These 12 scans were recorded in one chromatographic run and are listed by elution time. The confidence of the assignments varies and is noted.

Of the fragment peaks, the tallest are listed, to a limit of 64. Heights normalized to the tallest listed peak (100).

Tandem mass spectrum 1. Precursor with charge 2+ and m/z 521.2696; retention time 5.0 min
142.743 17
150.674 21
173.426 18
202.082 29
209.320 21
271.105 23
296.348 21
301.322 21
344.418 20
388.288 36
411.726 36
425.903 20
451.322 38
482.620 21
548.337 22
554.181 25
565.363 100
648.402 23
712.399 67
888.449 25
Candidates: no confident match

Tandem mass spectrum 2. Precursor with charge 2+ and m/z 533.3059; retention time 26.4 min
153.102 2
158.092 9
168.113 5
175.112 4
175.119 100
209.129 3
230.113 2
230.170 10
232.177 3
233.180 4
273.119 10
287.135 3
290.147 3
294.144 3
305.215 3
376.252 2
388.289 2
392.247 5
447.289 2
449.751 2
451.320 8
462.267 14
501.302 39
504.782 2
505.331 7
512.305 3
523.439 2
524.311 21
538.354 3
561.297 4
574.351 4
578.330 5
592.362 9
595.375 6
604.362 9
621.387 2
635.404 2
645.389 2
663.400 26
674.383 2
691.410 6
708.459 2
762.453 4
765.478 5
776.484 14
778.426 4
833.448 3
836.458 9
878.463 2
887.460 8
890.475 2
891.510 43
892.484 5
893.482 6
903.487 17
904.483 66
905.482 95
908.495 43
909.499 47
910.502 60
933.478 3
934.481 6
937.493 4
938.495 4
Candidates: {"[+304.2071]-AAMLAER": 0.55}
Marked peaks:
175.119 → y1+ +R
376.252 → b1+ +[+304.2071]-A
447.289 → b2+ +A
578.330 → b3+ +M
691.410 → b4+ +L
762.453 → b5+ +A
158.092 → y1-NH3+
287.135 → y2-NH3+
305.215 → tag ion

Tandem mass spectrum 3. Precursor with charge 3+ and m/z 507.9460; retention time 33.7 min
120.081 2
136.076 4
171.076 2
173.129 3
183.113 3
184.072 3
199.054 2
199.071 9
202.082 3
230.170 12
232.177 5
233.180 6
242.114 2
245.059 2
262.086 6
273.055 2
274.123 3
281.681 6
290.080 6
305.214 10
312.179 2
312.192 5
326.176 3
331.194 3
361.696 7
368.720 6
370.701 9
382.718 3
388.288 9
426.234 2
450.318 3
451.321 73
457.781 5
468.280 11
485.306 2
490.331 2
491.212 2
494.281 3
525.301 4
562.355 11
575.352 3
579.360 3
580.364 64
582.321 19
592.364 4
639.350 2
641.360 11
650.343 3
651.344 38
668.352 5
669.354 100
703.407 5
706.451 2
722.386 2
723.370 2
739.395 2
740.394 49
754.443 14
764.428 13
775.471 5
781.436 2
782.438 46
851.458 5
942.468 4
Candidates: unassigned

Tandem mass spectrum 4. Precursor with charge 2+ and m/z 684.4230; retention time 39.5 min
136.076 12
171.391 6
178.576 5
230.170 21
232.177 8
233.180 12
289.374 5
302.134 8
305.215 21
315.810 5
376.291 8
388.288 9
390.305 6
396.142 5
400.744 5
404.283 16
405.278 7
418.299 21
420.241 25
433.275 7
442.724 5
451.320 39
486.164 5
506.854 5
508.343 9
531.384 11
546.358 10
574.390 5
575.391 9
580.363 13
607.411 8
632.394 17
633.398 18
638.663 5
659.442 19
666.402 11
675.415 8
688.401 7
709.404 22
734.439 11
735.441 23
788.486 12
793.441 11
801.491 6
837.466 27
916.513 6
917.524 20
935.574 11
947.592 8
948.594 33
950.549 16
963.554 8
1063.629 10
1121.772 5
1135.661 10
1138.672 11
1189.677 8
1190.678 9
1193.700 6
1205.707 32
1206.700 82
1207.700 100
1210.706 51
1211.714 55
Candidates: {"[+304.2071]-LIGAEEK[+304.2071]": 0.40, "[+304.2071]-LLGAEEK[+304.2071]": 0.05}
I/L variants: identical fragment masses.
Marked peaks (top candidate):
451.320 → y1+ +K[+304.2071]
580.363 → y2+ +E
709.404 → y3+ +E
837.466 → y5+ +GA
950.549 → y6+ +I
418.299 → b1+ +[+304.2071]-L
531.384 → b2+ +I
659.442 → b4+ +GA
788.486 → b5+ +E
917.524 → b6+ +E
390.305 → a1+
675.415 → prec-H2O++
305.215 → tag ion

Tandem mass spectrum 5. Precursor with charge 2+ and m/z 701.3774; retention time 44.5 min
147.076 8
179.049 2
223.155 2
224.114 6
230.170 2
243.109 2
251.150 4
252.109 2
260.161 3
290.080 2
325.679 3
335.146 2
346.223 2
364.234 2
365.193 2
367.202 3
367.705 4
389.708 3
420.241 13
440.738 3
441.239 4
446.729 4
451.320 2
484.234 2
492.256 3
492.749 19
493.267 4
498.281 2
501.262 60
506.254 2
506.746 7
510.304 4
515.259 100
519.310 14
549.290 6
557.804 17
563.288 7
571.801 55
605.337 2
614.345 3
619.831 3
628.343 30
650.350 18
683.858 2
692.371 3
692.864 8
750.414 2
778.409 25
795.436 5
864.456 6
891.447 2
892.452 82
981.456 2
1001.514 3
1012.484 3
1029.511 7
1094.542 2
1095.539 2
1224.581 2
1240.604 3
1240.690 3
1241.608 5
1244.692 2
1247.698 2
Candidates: no reliable match

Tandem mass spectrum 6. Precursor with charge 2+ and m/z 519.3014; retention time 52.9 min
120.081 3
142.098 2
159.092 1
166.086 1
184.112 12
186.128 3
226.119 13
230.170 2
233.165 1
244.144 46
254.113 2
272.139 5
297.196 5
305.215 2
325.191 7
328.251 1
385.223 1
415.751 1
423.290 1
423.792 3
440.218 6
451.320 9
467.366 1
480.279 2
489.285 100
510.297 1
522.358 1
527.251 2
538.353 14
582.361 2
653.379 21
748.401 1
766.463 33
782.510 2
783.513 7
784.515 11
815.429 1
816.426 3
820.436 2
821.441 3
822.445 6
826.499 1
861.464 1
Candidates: unknown

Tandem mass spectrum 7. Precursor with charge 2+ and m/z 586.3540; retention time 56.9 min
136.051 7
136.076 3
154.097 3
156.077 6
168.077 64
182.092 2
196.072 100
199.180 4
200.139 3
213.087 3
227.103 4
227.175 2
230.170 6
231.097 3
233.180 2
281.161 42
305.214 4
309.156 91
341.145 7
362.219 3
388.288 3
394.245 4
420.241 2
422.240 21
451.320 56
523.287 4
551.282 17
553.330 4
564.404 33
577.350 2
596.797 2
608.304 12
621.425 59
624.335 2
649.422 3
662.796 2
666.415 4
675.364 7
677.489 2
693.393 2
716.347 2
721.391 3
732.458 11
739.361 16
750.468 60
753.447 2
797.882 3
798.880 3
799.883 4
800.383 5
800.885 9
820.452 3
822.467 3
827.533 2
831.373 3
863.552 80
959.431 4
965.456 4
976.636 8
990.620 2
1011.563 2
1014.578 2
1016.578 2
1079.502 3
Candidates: {"[+42.0106]-PSQVPGLK[+304.2071]": 0.30}
Marked peaks:
451.320 → y1+ +K[+304.2071]
564.404 → y2+ +L
621.425 → y3+ +G
227.103 → b2+ +[+42.0106]-PS
551.282 → b5+ +QVP
608.304 → b6+ +G
721.391 → b7+ +L
523.287 → a5+
693.393 → a7+
577.350 → prec-H2O++
305.214 → tag ion

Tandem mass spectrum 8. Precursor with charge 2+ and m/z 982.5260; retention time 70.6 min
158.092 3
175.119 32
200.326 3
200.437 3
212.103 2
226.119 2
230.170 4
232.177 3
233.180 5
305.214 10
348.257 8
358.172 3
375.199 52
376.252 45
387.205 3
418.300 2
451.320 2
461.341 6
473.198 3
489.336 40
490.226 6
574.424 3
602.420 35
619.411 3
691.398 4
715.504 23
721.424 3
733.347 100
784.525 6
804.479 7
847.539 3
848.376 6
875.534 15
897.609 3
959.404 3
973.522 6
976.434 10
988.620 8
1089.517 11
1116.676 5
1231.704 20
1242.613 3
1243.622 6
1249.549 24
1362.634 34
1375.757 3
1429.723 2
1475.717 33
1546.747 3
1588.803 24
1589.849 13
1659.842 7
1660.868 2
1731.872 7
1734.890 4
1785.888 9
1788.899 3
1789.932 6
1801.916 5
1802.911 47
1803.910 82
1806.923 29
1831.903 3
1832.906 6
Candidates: unidentified

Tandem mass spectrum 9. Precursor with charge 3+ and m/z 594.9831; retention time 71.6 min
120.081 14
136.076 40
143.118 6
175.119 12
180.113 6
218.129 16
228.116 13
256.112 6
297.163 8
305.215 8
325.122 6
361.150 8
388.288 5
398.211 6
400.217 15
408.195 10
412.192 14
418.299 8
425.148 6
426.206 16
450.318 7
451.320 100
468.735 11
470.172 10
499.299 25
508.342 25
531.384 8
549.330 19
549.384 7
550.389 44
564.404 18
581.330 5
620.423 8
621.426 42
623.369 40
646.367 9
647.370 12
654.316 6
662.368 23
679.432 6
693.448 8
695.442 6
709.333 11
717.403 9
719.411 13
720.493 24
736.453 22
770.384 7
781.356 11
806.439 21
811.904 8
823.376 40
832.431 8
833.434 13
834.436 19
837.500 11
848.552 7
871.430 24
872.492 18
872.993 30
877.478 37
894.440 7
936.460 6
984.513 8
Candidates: {"[+304.2071]-DIEHLTGLDFYR": 0.40}
Marked peaks:
175.119 → y1+ +R
770.384 → y6+
871.430 → y7+ +T
984.513 → y8+ +L
662.368 → b3+ +[+304.2071]-DIE
400.217 → b4++ +H
120.081 → immonium F
136.076 → immonium Y
305.215 → tag ion

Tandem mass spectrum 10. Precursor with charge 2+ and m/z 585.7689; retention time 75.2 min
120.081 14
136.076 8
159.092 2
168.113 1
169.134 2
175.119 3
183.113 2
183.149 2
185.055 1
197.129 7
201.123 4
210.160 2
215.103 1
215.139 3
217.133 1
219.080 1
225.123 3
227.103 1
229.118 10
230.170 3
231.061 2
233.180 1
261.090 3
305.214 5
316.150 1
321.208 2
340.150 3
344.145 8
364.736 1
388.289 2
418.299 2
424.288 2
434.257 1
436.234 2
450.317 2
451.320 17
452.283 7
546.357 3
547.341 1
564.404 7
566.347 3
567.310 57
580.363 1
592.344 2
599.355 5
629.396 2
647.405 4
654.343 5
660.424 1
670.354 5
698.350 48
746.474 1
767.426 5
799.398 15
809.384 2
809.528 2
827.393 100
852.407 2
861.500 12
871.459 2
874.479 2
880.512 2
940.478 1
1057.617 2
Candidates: no reliable match

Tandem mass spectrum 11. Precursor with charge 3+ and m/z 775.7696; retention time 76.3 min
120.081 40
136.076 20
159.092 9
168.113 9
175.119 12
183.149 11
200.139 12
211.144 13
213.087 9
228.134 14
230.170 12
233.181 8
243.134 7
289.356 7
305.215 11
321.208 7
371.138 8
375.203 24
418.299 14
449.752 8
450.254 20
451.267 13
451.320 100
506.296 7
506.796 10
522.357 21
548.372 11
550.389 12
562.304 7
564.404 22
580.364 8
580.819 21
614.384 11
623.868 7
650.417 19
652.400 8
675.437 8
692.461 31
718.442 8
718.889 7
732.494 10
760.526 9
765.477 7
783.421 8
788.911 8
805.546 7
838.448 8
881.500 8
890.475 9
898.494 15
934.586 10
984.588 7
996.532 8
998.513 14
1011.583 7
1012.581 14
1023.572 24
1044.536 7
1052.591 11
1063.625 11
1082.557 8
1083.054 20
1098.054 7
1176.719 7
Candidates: {"[+304.2071]-LYALEEHLSSEVQAK[+304.2071]": 0.98}
Modified residues: a TMTpro tag on the N-terminus and a TMTpro tag on K15 | Formula: C92[13C]14H171N21[15N]4O32 | Backbone bonds with an ion: 10 of 14
Marked peaks:
451.320 → y1+ +K[+304.2071]
522.357 → y2+ +A
650.417 → y3+ +Q
1052.591 → y7+
418.299 → b1+ +[+304.2071]-L
652.400 → b3+ +YA
765.477 → b4+ +L
1023.572 → b6+ +EE
580.819 → b7++ +H
788.911 → b11++
838.448 → b12++ +V
136.076 → immonium Y
305.215 → tag ion

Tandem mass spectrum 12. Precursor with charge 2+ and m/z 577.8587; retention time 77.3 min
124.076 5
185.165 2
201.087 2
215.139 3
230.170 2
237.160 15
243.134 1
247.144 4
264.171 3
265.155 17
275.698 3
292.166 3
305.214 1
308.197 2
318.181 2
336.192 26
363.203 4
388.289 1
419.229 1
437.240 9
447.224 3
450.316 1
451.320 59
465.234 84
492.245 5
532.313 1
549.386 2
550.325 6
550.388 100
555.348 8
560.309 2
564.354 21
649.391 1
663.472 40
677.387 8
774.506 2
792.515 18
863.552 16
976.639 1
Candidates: not identified

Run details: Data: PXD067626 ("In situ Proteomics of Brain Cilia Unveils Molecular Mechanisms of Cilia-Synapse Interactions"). Organism(s): Mus musculus. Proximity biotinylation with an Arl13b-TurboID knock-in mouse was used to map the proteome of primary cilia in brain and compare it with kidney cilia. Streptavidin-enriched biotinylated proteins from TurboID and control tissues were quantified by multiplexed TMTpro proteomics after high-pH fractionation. Recorded for this sample: extract: streptavidin-enriched biotinylated proteins; fraction: fraction 5. Digested with trypsin. Fragment ions were generated by HCD.